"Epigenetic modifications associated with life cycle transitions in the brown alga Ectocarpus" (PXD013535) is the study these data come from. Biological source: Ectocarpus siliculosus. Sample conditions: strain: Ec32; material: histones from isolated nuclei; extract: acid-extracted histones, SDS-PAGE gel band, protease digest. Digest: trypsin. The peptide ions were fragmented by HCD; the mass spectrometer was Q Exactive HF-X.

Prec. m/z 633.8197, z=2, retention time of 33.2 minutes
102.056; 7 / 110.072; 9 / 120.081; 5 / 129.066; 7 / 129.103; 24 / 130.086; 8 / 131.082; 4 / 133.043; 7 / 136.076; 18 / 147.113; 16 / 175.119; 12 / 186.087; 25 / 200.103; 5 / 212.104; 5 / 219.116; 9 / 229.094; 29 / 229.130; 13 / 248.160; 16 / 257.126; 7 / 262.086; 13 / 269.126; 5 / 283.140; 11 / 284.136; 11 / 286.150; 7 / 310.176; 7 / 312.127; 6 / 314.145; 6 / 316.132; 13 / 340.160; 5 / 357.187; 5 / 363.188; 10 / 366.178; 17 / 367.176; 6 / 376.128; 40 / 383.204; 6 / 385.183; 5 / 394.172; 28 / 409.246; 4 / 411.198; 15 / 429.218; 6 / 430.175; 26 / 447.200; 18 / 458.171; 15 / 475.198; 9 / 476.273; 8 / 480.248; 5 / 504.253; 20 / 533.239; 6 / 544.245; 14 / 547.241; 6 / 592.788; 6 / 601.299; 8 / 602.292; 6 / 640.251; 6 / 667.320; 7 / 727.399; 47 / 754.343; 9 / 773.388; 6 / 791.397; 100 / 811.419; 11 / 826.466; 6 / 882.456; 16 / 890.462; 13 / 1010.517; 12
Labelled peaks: 147.113 [y1 +K], 310.176 [y2 +Y], 409.246 [y3 +V], 811.419 [y7], 882.456 [y8 +A], 1010.517 [y10 +GA], 129.066 [b2 +AG], 186.087 [b3 +G], 257.126 [b4 +A], 314.145 [b5 +G], 385.183 [b6 +A], 129.103 [y1-H2O], 130.086 [y1-NH3], 367.176 [b6-H2O], 229.130 [a4], 286.150 [a5], 357.187 [a6], 136.076 [immonium Y]
Putative IDs:
* AGGAGAASTDVVYK - secure
PTMs: none
Precursor error: -0.3 ppm
Intensity explained: 24%
Bonds covered: 9 of 13
Protein: phenylalanine--tRNA ligase (Esi_0024_0158, D8LJA1)
Organism: Ectocarpus siliculosus
Precursor neutral mass: 1265.625 Da
Order not fixed by the main ion series: A1-G2, S8-V11
Likely co-fragmented peptide: GGNM(ox)VPAM(ox)IDTK [z=2] - 229.094 [b3], 248.160 [y2], 363.188 [y3], 376.128 [b4], 475.198 [b5], 476.273 [y4], 791.397 [y7], 890.462 [y8]